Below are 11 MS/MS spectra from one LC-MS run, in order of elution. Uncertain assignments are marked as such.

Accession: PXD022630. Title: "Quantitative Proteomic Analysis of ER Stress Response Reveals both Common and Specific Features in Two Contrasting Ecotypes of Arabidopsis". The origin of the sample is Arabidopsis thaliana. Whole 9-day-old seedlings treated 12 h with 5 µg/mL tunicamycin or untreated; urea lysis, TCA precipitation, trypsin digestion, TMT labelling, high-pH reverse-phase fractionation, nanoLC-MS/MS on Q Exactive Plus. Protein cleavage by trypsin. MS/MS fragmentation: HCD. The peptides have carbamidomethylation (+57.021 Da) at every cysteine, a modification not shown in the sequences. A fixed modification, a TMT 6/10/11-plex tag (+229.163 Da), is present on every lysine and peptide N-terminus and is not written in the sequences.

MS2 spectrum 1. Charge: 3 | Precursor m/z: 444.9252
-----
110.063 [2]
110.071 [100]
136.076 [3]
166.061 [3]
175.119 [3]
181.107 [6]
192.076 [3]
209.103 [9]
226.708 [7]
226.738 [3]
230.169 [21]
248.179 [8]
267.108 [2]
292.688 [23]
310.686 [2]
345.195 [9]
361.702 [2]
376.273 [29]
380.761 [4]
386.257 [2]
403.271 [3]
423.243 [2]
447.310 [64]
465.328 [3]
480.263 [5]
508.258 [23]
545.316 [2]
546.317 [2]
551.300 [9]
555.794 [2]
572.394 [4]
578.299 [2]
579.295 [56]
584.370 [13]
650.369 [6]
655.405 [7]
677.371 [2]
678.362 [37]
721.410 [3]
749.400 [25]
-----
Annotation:
- 376.273: y1
- 447.310: y2
- 584.370: y3
- 292.688: y3^2
- 655.405: y4
- 345.195: b1
- 508.258: b2
- 579.295: b3
- 678.362: b4
- 749.400: b5
- 480.263: a2
- 551.300: a3
- 650.369: a4
- 721.410: a5
- 181.107: int. AH-CO
- 209.103: int. AH
- 110.071: imm H
- 136.076: imm Y
- 230.169: tag ion
Top candidate: DYAVAHAK
Posterior probability: 0.99
Close rivals: nothing close

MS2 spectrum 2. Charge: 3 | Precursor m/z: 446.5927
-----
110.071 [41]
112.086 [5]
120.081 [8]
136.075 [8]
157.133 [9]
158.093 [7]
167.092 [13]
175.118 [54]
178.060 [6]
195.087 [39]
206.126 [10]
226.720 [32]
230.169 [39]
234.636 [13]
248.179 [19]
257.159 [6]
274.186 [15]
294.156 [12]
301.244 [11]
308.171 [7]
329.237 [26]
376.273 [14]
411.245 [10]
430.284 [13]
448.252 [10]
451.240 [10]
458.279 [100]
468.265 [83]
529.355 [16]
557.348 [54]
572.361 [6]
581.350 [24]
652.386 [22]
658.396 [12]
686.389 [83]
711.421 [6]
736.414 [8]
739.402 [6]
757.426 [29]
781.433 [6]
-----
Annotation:
- 175.118: y1
- 274.186: y2
- 411.245: y3
- 206.126: y3^2
- 468.265: y4
- 234.636: y4^2
- 581.350: y5
- 652.386: y6
- 781.433: y7
- 329.237: b1
- 458.279: b2
- 557.348: b3
- 686.389: b4
- 757.426: b5
- 158.093: y1-NH3
- 257.159: y2-NH3
- 451.240: y4-NH3
- 301.244: a1
- 430.284: a2
- 529.355: a3
- 658.396: a4
- 167.092: int. GH-CO
- 195.087: int. GH
- 294.156: int. GHV
- 308.171: int. IGH
- 110.071: imm H
- 112.086: imm R-NH3
- 230.169: tag ion
Top candidate: VEVEAIGHVR
Posterior probability: 0.99
Close rivals: nothing close

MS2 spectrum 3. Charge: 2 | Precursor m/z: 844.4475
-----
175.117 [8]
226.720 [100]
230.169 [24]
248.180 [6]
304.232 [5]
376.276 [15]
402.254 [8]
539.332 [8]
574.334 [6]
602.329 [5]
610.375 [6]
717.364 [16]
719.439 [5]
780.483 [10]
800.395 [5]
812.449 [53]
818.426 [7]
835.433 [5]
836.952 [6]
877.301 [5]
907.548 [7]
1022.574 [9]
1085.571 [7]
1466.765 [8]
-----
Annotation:
- 376.276: y1
- 539.332: y2
- 610.375: y3
- 402.254: b2
- 602.329: b4
- 717.364: b5
- 818.426: b6
- 907.548: y6-CH4SO
- 1022.574: y7-CH4SO
- 800.395: b6-H2O
- 1085.571: b9-CH4SO
- 574.334: a4
- 812.449: prec-CH4SO^2
- 835.433: prec-H2O^2
- 230.169: tag ion
Top candidate: TAAEDTM[+15.9949]LAYK
Posterior probability: 0.50
Close rivals: TAAEDTM[+15.9949]IAYK (prob. 0.50)

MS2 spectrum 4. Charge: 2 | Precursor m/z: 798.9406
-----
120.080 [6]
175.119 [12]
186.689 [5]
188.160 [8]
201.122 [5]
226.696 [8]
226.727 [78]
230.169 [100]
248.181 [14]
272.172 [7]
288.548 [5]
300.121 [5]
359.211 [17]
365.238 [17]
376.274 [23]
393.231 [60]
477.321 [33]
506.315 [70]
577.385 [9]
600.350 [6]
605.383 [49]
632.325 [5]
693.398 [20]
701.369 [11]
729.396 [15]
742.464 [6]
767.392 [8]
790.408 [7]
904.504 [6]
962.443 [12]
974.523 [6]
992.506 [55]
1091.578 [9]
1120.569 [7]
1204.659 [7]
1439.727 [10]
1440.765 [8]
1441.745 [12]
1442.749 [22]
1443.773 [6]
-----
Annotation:
- 376.274: y1
- 477.321: y2
- 693.398: y4
- 992.506: y7
- 1091.578: y8
- 1204.659: y9
- 393.231: b1
- 506.315: b2
- 605.383: b3
- 904.504: b6
- 1120.569: b8
- 365.238: a1
- 577.385: a3
- 300.121: int. PSD
- 230.169: tag ion
Top candidate: YIVPSDTDTK
Posterior probability: 0.90
Close rivals: nothing close

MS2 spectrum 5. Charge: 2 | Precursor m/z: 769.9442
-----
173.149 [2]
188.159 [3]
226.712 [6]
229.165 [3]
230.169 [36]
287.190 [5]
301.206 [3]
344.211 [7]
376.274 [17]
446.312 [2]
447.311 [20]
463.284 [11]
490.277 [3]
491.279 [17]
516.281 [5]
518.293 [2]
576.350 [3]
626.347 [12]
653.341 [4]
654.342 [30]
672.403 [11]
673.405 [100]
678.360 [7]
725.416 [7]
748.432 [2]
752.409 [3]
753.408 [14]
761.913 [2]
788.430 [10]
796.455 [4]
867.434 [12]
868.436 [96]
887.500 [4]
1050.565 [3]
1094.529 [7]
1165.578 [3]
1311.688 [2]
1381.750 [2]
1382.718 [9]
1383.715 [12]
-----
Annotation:
- 376.274: y1
- 447.311: y2
- 748.432: y5
- 301.206: b1
- 678.360: b4
- 230.169: tag ion
Top candidate: AYVDIAETAK
Posterior probability: 0.90
Close rivals: nothing close
Probably mixed in: GGFYVDPEAK/2 at m/z 770.92, with b2 344.211, b3 491.279, y3 576.350, b4 654.342, y4 673.405, b5 753.408, y5 788.430, b6 868.436, y6 887.500, y7 1050.565, b8 1094.529, b9 1165.578

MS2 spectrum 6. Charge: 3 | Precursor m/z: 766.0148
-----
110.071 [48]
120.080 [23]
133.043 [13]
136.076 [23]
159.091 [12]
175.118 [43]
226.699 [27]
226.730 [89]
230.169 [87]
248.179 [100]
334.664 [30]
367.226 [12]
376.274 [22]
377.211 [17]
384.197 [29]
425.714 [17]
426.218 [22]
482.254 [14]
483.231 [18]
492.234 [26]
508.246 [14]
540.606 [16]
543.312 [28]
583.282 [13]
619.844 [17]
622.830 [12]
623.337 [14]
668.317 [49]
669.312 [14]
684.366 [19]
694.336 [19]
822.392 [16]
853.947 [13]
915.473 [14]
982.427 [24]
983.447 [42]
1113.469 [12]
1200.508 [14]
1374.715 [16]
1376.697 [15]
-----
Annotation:
- 175.118: y1
- 377.211: y3
- 508.246: y4
- 694.336: y5
- 822.392: y6
- 982.427: y7
- 1113.469: y8
- 1200.508: y9
- 367.226: b1
- 482.254: b2
- 668.317: b4
- 334.664: b4^2
- 384.197: b5^2
- 983.447: b7
- 492.234: b7^2
- 425.714: b6-H2O^2
- 483.231: b7-H2O^2
- 583.282: b9-H2O^2
- 110.071: imm H
- 133.043: imm C(cam)
- 159.091: imm W
- 230.169: tag ion
- 669.312: b4 iso1
Top candidate: HDGEVTDLSMCQWMTTR
Posterior probability: 0.99
Close rivals: nothing close

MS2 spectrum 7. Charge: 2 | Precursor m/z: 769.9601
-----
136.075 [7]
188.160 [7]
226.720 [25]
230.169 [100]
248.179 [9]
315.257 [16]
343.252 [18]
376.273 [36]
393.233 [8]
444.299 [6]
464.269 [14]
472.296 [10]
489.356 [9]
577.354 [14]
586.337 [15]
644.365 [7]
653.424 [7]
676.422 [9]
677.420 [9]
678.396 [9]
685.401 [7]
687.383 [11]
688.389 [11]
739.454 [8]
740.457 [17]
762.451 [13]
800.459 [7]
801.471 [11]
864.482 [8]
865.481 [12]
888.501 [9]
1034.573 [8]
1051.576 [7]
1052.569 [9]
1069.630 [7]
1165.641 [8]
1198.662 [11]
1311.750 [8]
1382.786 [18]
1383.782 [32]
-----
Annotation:
- 376.273: y1
- 489.356: y2
- 739.454: y4
- 343.252: b1
- 472.296: b2
- 586.337: b3
- 687.383: b4
- 800.459: b5
- 315.257: a1
- 444.299: a2
- 136.075: imm Y
- 230.169: tag ion
Top candidate: LENTISYIK
Posterior probability: 0.99
Close rivals: nothing close

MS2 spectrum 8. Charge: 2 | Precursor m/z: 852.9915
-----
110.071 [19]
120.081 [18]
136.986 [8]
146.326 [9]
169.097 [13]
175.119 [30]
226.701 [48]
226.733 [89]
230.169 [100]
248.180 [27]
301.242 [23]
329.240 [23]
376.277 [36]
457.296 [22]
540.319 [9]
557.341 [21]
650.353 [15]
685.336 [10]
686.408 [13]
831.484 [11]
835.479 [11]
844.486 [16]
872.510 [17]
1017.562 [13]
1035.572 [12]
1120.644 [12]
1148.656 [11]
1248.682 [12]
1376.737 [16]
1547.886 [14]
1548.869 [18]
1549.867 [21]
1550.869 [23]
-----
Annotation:
- 175.119: y1
- 557.341: y5
- 872.510: y8
- 1120.644: y10
- 1248.682: y11
- 1376.737: y12
- 329.240: b1
- 457.296: b2
- 686.408: b4
- 1035.572: b7
- 1148.656: b8
- 540.319: y5-NH3
- 1017.562: b7-H2O
- 301.242: a1
- 844.486: prec-NH3^2
- 120.081: imm F
- 230.169: tag ion
Top candidate: VQQTFTTIPATLR
Posterior probability: 0.99
Close rivals: nothing close

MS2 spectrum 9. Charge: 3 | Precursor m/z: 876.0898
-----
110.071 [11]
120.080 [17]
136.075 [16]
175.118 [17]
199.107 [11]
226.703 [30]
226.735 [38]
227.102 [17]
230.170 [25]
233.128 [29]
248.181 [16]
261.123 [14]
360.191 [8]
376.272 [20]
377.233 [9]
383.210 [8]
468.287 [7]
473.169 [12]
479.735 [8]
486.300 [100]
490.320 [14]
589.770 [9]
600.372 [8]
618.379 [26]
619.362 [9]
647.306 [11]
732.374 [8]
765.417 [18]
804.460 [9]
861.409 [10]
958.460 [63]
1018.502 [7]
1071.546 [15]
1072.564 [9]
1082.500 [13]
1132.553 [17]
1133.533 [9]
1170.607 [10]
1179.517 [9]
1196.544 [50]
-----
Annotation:
- 175.118: y1
- 486.300: y4
- 732.374: y6
- 861.409: y7
- 958.460: y8
- 479.735: y8^2
- 1071.546: y9
- 1170.607: y10
- 377.233: b1
- 490.320: b2
- 618.379: b3
- 765.417: b4
- 1082.500: b7
- 1196.544: b8
- 468.287: y4-H2O
- 600.372: b3-H2O
- 1018.502: b7-CH4SO
- 1132.553: b8-CH4SO
- 1179.517: b8-NH3
- 199.107: int. PT
- 227.102: int. PE
- 233.128: int. PY-CO
- 261.123: int. PY
- 360.191: int. PYV
- 473.169: int. PEMD
- 120.080: imm F
- 136.075: imm Y
- 230.170: tag ion
- 1072.564: y9 iso1
Top candidate: FLQM[+15.9949]SDDNPYVIPEMDPTLR
Posterior probability: 0.99
Close rivals: nothing close

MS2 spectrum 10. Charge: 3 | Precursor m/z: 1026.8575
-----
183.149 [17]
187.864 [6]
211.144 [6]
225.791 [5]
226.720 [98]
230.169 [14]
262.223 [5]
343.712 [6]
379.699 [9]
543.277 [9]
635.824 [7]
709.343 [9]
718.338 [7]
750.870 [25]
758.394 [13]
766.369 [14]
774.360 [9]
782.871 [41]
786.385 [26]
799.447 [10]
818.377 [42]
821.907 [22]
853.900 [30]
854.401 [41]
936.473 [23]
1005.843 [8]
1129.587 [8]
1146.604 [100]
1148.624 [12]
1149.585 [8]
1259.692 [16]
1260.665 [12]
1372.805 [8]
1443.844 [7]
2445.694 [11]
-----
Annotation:
- 709.343: y6
- 766.369: y7
- 936.473: y9
- 1146.604: y11
- 1259.692: y12
- 1372.805: y13
- 1443.844: y14
- 758.394: b5
- 379.699: b5^2
- 1149.585: b8
- 718.338: b12^2
- 782.871: b13^2
- 818.377: b14^2
- 853.900: b15^2
- 1129.587: y11-NH3
- 774.360: b13-NH3^2
- 1148.624: b21-NH3^2
- 183.149: int. IP-CO
- 211.144: int. IP
- 230.169: tag ion
- 854.401: b15^2 iso1
Top candidate: RGEADM[+15.9949]MIAGGTEAAIIPIGLGGFVACR
Posterior probability: 0.50
Close rivals: RGEADMM[+15.9949]IAGGTEAAIIPIGLGGFVACR (prob. 0.40)

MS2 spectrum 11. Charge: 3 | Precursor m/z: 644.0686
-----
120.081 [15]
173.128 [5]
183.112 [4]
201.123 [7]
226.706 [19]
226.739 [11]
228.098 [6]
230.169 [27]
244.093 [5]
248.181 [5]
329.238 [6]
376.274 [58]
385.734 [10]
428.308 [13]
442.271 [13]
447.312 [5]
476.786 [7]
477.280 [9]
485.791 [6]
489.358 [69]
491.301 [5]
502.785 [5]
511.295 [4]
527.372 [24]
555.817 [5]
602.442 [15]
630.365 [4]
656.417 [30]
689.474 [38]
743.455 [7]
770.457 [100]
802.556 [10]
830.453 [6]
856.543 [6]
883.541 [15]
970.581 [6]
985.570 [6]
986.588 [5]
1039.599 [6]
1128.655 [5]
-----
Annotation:
- 376.274: y1
- 489.358: y2
- 602.442: y3
- 689.474: y4
- 802.556: y5
- 329.238: b1
- 428.308: b2
- 527.372: b3
- 656.417: b4
- 770.457: b5
- 883.541: b6
- 970.581: b7
- 1128.655: b9
- 1039.599: b8-H2O
- 173.128: int. IS-CO
- 183.112: int. IS-H2O
- 201.123: int. IS
- 244.093: int. EN
- 230.169: tag ion
Top candidate: VVVENISSALSILK
Posterior probability: 0.99
Close rivals: nothing close